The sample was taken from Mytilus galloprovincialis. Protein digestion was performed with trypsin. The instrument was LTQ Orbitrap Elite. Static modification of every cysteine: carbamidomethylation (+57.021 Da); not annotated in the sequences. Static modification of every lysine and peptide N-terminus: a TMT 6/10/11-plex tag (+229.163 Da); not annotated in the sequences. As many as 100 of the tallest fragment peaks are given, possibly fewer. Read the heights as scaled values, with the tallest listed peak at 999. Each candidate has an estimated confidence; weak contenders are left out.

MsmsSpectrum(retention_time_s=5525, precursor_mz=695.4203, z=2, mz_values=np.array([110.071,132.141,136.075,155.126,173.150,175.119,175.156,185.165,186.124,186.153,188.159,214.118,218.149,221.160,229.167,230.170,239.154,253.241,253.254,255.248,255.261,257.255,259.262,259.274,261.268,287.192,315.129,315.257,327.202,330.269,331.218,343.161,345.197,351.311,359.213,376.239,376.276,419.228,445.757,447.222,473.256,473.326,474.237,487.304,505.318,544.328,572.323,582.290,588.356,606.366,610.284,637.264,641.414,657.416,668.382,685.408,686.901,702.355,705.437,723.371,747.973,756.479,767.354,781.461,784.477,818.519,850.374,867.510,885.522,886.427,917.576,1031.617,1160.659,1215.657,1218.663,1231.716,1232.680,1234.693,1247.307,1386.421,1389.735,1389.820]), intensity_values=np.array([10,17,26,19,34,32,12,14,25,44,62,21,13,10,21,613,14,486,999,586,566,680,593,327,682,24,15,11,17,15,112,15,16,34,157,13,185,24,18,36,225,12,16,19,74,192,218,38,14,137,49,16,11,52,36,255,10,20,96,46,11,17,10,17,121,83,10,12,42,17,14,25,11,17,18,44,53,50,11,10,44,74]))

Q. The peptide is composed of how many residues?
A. A total of 8 residues.

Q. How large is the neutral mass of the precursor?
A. 1388.826 Da, from (m/z − 1.00728) × 2.

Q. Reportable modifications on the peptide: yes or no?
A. Modifications to report: none.

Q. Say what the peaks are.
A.
376.276 y1 +K
505.318 y2 +E
606.366 y3 +T
705.437 y4 +V
818.519 y5 +L
359.213 b1 +E
473.256 b2 +N
572.323 b3 +V
685.408 b4 +L
784.477 b5 +V
885.522 b6 +T
487.304 y2-H2O
588.356 y3-H2O
668.382 b4-NH3
867.510 b6-H2O
331.218 a1
544.328 a3
657.416 a4
756.479 a5
327.202 int(NVL)
230.170 tag ion

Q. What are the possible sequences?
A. ENVLVTEK, probability 99%
Another precursor seems to contribute: GCYIYEK, 2+, precursor 695.88. Ions: b2 447.222, b3 610.284, b4 723.371, y4 781.461, b5 886.427